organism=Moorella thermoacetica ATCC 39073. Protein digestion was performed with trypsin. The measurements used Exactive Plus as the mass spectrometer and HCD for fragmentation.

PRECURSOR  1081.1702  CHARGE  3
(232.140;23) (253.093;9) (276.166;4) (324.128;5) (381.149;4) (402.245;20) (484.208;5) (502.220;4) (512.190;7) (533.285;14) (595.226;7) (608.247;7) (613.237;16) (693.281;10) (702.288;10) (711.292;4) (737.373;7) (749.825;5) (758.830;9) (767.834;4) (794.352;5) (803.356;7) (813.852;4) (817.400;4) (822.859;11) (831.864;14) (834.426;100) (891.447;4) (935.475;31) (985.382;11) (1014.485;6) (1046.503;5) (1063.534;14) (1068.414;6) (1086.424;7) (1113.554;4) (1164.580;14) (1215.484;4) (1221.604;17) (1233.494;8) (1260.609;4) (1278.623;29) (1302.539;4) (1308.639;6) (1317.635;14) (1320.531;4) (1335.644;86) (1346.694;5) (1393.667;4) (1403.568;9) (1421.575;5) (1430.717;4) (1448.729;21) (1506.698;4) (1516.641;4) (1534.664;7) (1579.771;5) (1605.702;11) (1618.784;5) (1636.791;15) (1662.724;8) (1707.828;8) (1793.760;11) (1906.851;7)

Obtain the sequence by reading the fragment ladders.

The precursor sits at m/z 1081.1702 with charge 3+, so the neutral mass is 3240.489 Da.

Reading the y ions from the C-terminus, with water plus a proton (19.018) as the start:
y2 232.140: +213.122 = a gap (could be G + R, or N + V, in either order)
y4 402.245: +170.105 = a gap (could be A + V, or G + L/I, in either order)
y5 533.285: +131.040 = M
y7 737.373: +204.088 = a gap (could be F + G, in either order)
y8 834.426: +97.053 = P
y9 935.475: +101.049 = T
y10 1063.534: +128.059 = Q
y11 1164.580: +101.046 = T
y12 1221.604: +57.024 = G
y13 1278.623: +57.019 = G
y14 1335.644: +57.021 = G
y15 1448.729: +113.085 = L/I
y16 1579.771: +131.042 = M
y17 1636.791: +57.020 = G
y18 1707.828: +71.037 = A
Interval from the last y ion to the full peptide (MH+): 1533.67 = a gap that this step does not resolve

From the N-terminus, the b series, with one proton (1.007) as its origin:
b2 253.093: +252.086 = a gap (could be D + H, in either order)
b3 324.128: +71.035 = A
b4 381.149: +57.021 = G
b5 512.190: +131.041 = M
b6 613.237: +101.047 = T
b 985.382: +372.145 = a gap consistent with W + W
b 1086.424: +101.042 = T
b 1233.494: +147.070 = F
b 1320.531: +87.037 = S
b 1421.575: +101.044 = T
b 1534.664: +113.089 = L/I
b 1605.702: +71.038 = A
b 1662.724: +57.022 = G
b 1793.760: +131.036 = M
b 1906.851: +113.091 = L/I

Putting the steps together: [gap 252.086]AGMT[gap 372.145]TFSTLAGMLGGGTQTP[gap 204.088]M[gap 170.105][gap 213.122]. This is not a full sequence. I and L are not distinguished.

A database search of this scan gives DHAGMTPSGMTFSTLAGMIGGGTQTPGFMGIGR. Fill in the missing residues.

DH weighs 252.086, for the gap of 252.086.
PSGM weighs 372.147, for the gap of 372.145.
GF weighs 204.090, for the gap of 204.088.
GI weighs 170.106, for the gap of 170.105.
GR weighs 213.123, for the gap of 213.122.
Peptide mass: 3240.482 Da (calculated).

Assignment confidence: near certain
Peak labels: y_2 232.140, b_2 253.093, b_3 324.128, b_4 381.149, y_4 402.245, b_5 512.190, y_5 533.285, b_6-H2O 595.226, b_12-H2O++ 608.247, b_6 613.237, b_14-H2O++ 702.288, b_14++ 711.292, y_7 737.373, b_15-H2O++ 758.830, b_15++ 767.834, b_16-H2O++ 794.352, b_16++ 803.356, y_8-NH3 817.400, b_17-H2O++ 822.859, b_17++ 831.864, y_8 834.426, y_9 935.475, b_10 985.382, y_10-NH3 1046.503, y_10 1063.534, b_11-H2O 1068.414, b_11 1086.424, y_11 1164.580, b_12-H2O 1215.484, y_12 1221.604, b_12 1233.494, y_13-H2O 1260.609, y_13 1278.623, y_14-H2O 1317.635, b_13 1320.531, y_14 1335.644, b_14-H2O 1403.568, b_14 1421.575, y_15-H2O 1430.717, y_15 1448.729, b_15-H2O 1516.641, b_15 1534.664, y_16 1579.771, b_16 1605.702, y_17-H2O 1618.784, y_17 1636.791, b_17 1662.724, y_18 1707.828, b_18 1793.760, b_19 1906.851